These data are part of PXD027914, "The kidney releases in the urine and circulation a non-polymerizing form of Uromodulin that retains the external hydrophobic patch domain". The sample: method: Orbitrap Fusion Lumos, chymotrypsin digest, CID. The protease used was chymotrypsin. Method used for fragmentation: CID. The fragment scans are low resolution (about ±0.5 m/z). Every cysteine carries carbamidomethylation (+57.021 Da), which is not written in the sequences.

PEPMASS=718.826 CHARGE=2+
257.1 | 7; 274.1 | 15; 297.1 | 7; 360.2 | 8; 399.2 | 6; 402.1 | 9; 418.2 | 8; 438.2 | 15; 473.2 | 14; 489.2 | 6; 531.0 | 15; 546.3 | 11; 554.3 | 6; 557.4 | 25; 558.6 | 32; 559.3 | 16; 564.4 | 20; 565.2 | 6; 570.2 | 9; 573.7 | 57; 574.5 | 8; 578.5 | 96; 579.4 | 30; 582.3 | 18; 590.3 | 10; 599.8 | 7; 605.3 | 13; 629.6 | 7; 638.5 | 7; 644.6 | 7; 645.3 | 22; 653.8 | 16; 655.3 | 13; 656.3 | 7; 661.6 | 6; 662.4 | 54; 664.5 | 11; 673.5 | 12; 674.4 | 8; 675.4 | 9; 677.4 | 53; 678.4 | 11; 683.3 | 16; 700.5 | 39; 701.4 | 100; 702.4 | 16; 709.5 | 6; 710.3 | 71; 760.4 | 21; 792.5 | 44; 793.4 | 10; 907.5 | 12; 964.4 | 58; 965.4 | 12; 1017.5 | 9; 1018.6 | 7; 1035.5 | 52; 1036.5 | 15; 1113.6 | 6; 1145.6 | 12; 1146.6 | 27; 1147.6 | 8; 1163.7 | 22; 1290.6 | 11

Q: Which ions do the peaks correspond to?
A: 710.3 parent-H2O 2+, 964.4 y9, 662.4 y12 2+, 677.4 y6, 1035.5 y10, 792.5 y7, 1146.6 y11-NH3, 1163.7 y11, 645.3 b6, 760.4 b7, 582.3 y11 2+, 274.1 b2, 1036.5 y10 13C, 473.2 b4, 907.5 y8, 965.4 y9 13C, 1145.6 y11-H2O, 1290.6 b12, 678.4 y6 13C, 590.3 y5, 793.4 y7 13C, 402.1 b3, 1017.5 y10-H2O, 1147.6 y11-NH3 13C

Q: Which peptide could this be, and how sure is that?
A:
  LCQAGDDSNSNKK [high, 99%]

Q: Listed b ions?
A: b2, b3, b4, b6, b7 and b12.

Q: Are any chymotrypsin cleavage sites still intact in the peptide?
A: 1: after L1.

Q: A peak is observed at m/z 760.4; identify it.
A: The ion observed at m/z 760.4 is b7. It represents the first 7 residues (LCQAGDD), charge 1+.

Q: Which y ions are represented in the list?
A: y5, y6, y7, y8, y9, y10, y11 and y12.